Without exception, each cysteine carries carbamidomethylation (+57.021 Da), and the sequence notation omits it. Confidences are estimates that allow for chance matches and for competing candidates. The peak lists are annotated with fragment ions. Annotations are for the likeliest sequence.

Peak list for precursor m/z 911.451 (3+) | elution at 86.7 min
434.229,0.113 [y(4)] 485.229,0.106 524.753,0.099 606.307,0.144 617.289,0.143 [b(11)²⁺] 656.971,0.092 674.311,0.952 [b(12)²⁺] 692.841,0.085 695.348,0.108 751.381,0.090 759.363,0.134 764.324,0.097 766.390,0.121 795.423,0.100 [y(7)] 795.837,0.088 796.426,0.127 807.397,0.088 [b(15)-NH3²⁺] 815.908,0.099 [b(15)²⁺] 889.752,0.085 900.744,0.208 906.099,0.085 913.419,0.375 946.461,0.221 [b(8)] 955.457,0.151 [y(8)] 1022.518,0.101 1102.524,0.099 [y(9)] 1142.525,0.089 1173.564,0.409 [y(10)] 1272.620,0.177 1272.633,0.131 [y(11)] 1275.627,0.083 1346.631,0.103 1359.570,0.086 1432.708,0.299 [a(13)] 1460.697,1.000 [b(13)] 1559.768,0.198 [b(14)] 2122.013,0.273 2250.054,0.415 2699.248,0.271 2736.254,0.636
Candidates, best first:
* YRPESEAITADNIVAFCTLFTEGK, probability 0.90
Monoisotopic mass: 2731.3163 Da
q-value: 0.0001
Precursor neutral mass: 2731.331 Da
Stretches of unproven order: Y1-I8, T9-D11, T18-F20, T21-K24

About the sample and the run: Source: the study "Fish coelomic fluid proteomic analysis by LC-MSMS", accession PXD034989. Proteins were proteolysed with trypsin. Measured on timsTOF Pro.